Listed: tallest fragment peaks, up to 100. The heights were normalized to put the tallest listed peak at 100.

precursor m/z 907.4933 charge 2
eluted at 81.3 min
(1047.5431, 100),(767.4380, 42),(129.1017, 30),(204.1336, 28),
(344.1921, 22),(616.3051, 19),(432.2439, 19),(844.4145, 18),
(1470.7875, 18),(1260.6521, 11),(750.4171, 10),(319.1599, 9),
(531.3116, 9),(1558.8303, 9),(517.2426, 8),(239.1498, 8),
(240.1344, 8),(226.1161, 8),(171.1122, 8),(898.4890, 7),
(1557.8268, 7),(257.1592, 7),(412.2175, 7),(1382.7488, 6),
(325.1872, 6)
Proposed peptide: KQSPINVPQYQVLDGK (prob. 0.99)
Modifications: none
Chemical formula: C81H132N22O25
Theoretical neutral mass: 1812.9734 Da
Mass error: -0.7 ppm
Explained intensity: 94%
Bonds covered: 8 of 15
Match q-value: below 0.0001
Protein: Carbonic anhydrase 1 (CAH1, P20507)
Species: Chlamydomonas reinhardtii
Order taken from the database: K1-Q2, P4-I5, N6-V7, P8-Q11, G15-K16
Marked peaks: 204.1336 is y2 | 319.1599 is y3 | 432.2439 is y4 | 531.3116 is y5 | 1047.5431 is y9 | 1260.6521 is y11 | 1470.7875 is y13 | 1557.8268 is y14 | 257.1592 is b2 | 344.1921 is b3 | 767.4380 is b7 | 1382.7488 is b12 | 129.1017 is y1-H2O | 239.1498 is b2-H2O | 240.1344 is b2-NH3 | 750.4171 is b7-NH3 | 898.4890 is precursor-H2O++ | 226.1161 is PQ internal | 325.1872 is PIN internal | 412.2175 is SPIN internal | 517.2426 is PQYQ internal | 616.3051 is PQYQV internal | 1558.8303 is y14 iso1

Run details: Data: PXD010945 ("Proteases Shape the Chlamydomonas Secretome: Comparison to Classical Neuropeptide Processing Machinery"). organism=Chlamydomonas reinhardtii. Soluble mating secretome separated by SDS-PAGE, gel slices in-gel digested with trypsin; nanoUPLC C18 reversed-phase, 3-35% acetonitrile gradient, Orbitrap Fusion DDA; Mascot search. The enzyme used for digestion was trypsin. Data were collected on Orbitrap Fusion.